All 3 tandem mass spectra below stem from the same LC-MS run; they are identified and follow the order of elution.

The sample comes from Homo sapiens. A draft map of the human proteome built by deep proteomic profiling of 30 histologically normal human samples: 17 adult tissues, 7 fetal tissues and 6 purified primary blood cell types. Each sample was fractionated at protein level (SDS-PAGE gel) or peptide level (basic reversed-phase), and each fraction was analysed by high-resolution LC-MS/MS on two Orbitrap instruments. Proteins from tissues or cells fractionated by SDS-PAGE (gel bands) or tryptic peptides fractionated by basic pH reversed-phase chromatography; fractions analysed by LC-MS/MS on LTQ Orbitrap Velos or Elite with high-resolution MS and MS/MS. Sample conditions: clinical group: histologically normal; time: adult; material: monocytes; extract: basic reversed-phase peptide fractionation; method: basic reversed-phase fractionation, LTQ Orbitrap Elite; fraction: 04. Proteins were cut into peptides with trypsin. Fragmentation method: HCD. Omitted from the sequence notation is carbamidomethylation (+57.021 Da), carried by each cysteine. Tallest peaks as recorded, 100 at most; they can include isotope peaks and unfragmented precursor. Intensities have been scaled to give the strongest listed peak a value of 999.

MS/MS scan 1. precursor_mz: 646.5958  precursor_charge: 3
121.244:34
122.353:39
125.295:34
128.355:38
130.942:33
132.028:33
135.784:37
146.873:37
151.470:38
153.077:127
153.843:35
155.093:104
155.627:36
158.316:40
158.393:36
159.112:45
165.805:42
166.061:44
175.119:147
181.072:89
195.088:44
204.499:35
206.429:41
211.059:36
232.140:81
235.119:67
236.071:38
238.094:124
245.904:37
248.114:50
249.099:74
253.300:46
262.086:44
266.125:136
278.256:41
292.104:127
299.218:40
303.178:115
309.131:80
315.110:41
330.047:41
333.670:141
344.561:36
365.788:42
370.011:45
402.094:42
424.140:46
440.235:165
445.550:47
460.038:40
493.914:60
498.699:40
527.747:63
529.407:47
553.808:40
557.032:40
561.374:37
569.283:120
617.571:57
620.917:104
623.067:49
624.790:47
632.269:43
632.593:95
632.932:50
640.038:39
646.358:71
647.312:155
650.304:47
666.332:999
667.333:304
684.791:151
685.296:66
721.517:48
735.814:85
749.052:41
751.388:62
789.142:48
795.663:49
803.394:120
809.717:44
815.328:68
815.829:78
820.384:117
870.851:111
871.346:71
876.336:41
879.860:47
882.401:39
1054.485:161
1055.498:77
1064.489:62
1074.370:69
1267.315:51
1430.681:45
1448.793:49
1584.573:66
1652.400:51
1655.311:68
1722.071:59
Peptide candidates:
* [Carbamyl]-HQCTCGSSSSHPEHAGR (confident)
Mods: carbamylation on the N-terminus
Molecular formula: C73H112N30O29S2
Theoretical neutral mass: 1936.7653 Da
Error: +0.1 ppm
Explained intensity: 44%
Protein: Histone deacetylase 4 (HDAC4, P56524)
Residues whose order the peaks leave open: C3-T4, C5-S7
Ion assignments: y1 at 175.119; y2 at 232.140; y3 at 303.178; y4 at 440.235; y5 at 569.283; y6 at 666.332; y6++ at 333.670; y7 at 803.394; y10 at 1064.489; y13++ at 684.791; y15++ at 815.328; b1 at 181.072; b2 at 309.131; y16-NH3++ at 870.851; b2-NH3 at 292.104; a1 at 153.077; HAG internal at 266.125; y6 isotope at 667.333; y13++ isotope at 685.296; y15++ isotope at 815.829; y16-NH3++ isotope at 871.346

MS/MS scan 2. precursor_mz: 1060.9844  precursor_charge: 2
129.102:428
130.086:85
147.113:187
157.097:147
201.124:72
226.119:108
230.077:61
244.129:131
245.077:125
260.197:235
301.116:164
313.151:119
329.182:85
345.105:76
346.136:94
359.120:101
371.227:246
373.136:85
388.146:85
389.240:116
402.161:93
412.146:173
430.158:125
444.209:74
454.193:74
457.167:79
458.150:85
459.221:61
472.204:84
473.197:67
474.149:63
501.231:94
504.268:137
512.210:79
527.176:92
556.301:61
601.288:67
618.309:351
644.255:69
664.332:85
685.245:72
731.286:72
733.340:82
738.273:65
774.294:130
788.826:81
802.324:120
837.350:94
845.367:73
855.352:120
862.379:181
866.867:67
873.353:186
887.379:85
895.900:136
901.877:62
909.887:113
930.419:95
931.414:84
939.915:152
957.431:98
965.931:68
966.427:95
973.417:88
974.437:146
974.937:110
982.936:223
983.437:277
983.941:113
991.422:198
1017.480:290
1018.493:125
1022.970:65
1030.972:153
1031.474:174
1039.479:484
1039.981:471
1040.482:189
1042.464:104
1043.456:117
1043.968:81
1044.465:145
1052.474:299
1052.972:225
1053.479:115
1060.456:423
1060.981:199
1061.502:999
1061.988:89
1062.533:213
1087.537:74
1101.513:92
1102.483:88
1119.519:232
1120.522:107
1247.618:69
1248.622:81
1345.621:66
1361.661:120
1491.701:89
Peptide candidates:
* [Carbamyl]-LSSGNEENKKEEDNDEIK (confident)
Mods: carbamylation on the N-terminus
Molecular formula: C84H137N25O39
Theoretical neutral mass: 2119.9506 Da
Error: +1.7 ppm
Explained intensity: 46%
Protein: Cysteine and histidine-rich domain-containing protein 1 (CHORDC1, Q9UHD1)
Residues whose order the peaks leave open: G4-E7
Ion assignments: y1 at 147.113; y2 at 260.197; y3 at 389.240; y4 at 504.268; y5 at 618.309; y6 at 733.340; y7 at 862.379; y8 at 991.422; y9 at 1119.519; y10 at 1247.618; y11 at 1361.661; y15++ at 895.900; y17++ at 982.936; b1 at 157.097; b2 at 244.129; b15++ at 866.867; y1-NH3 at 130.086; y3-H2O at 371.227; y5-NH3 at 601.288; y8-H2O at 973.417; y9-H2O at 1101.513; y9-NH3 at 1102.483; y16-H2O++ at 930.419; b2-H2O at 226.119; b3-H2O at 313.151; a1 at 129.102; precursor-NH3++ at 1052.474; precursor++ at 1060.981; DN internal at 230.077; ED internal at 245.077; GNE internal at 301.116; DND internal at 345.105; SSGN internal at 346.136; EDN internal at 359.120; NEE internal at 373.136; SGNE internal at 388.146; GNEE internal at 430.158; NDEI internal at 472.204; EDND internal at 474.149; EENK internal at 501.231; y17++ isotope at 983.437; y17++ 2nd isotope at 983.941; precursor-NH3++ isotope at 1052.972; precursor-NH3++ 2nd isotope at 1053.479; y9 isotope at 1120.522; y10 isotope at 1248.622

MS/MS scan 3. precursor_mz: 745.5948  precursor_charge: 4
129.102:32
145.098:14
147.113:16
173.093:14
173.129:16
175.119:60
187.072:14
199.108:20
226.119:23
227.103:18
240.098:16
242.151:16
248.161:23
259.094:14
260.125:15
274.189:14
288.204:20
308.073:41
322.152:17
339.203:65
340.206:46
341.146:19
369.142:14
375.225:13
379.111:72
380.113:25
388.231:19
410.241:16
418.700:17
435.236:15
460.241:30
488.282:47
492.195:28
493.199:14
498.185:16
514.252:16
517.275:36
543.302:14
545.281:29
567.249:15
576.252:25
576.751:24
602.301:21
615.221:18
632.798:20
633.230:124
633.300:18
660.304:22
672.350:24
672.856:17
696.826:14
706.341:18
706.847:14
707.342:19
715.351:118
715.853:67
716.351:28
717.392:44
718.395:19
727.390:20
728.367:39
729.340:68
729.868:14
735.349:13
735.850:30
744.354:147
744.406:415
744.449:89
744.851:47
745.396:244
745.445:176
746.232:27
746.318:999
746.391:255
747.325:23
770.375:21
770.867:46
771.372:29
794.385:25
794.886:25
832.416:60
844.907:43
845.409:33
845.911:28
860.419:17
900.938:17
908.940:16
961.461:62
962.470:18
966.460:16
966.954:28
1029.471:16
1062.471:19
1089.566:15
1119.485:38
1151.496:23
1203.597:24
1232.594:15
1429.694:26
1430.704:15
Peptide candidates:
* [Carbamyl]-DPTQHKEDEGEIQPENKEDSIENVR (confident)
Mods: carbamylation on the N-terminus
Molecular formula: C121H191N37O51
Theoretical neutral mass: 2978.3490 Da
Error: +0.4 ppm
Explained intensity: 18%
Protein: Shootin-1 (SHTN1, A0MZ66)
Residues whose order the peaks leave open: D1-Q13, P14-E15, S20-I21
Ion assignments: y1 at 175.119; y2 at 274.189; y3 at 388.231; y4 at 517.275; y6 at 717.392; y7 at 832.416; y8 at 961.461; y9 at 1089.566; y9++ at 545.281; y10 at 1203.597; y10++ at 602.301; y12 at 1429.694; y12++ at 715.351; y12-H2O++ at 706.341; y13-H2O++ at 770.375; y13-NH3++ at 770.867; IQP internal at 339.203; PEN internal at 341.146; y12-H2O++ isotope at 706.847; y12-H2O++ 2nd isotope at 707.342; y12++ isotope at 715.853; y12++ 2nd isotope at 716.351; y6 isotope at 718.395; y13-NH3++ isotope at 771.372; y8 isotope at 962.470; y12 isotope at 1430.704